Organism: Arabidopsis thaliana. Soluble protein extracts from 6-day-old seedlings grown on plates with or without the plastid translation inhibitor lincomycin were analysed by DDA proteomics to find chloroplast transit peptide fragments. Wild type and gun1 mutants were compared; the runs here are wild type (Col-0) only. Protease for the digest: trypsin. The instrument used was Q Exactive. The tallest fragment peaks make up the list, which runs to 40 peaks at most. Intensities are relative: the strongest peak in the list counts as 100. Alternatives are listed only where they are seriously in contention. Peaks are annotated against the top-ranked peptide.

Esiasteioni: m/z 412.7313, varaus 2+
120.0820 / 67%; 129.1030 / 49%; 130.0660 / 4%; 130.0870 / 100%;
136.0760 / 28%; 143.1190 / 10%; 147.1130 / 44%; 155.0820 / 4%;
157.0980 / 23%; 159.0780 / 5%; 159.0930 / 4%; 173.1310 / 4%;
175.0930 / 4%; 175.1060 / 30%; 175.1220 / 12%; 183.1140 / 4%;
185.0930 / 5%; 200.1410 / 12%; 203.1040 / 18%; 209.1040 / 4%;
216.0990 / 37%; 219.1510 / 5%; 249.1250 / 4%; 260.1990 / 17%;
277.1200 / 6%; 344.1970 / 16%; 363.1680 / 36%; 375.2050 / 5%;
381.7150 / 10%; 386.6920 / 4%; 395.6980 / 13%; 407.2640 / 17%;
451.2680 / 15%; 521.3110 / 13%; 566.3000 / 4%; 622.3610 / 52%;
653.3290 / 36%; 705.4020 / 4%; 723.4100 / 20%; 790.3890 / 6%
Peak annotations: 147.11 y(1) | 260.20 y(2) | 407.26 y(3) | 521.31 y(4) | 622.36 y(5) | 723.41 y(6) | 203.10 b(2) | 129.10 y(1)-H2O | 130.09 y(1)-NH3 | 705.40 y(6)-H2O | 185.09 b(2)-H2O | 175.11 a(2) | 216.10 internal TN | 363.17 internal TNF | 375.21 internal NFL | 120.08 imm. F
Putative IDs:
  TTTNFLK (99%)
PTMs: none
Elemental formula: C37H61N9O12
Calculated mass: 823.4440 Da
Share of listed intensity explained: 68%
Bond coverage: 6 of 6
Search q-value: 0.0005
Measured neutral mass: 823.448 Da